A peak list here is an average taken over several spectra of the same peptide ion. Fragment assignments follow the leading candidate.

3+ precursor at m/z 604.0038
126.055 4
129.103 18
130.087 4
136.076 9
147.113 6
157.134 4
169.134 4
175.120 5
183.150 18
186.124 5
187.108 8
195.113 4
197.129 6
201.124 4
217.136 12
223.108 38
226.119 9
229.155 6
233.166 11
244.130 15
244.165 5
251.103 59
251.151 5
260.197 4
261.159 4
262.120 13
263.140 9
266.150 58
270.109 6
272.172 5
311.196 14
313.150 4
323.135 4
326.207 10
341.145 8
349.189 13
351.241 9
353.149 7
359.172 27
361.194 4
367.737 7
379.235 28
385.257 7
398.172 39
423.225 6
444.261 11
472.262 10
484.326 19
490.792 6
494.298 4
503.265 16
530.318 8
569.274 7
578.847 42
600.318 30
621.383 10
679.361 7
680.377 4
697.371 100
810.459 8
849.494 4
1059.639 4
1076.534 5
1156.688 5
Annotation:
mz,ion
175.120,y1
270.109,b3
272.172,y2
311.196,y5++
313.150,a4
323.135,b4-H2O
341.145,b4
367.737,y6++
385.257,y3
484.326,y4
530.318,y9++
578.847,y10++
621.383,y5
849.494,y7
1059.639,y9
1076.534,b11
1156.688,y10
ID: E[-18.0106]ASAQGKPPLDIHVLPR
Assignment confidence: 99%
Modifications: cyclisation to pyroglutamate on E1 | Formula: C81H132N24O23 | Theoretical neutral mass: 1808.9897 Da | Cleavages seen: 11 of 16 | Protein match: Protein FdhE (fdhE, P13024) | Position in protein: 83-99 | Protein's organism: Escherichia coli | Order not shown by the fragments: E1-S3, Q5-K7, P9-L10

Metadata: The sample was prepared from Escherichia coli. The technique used to fragment the peptides was HCD.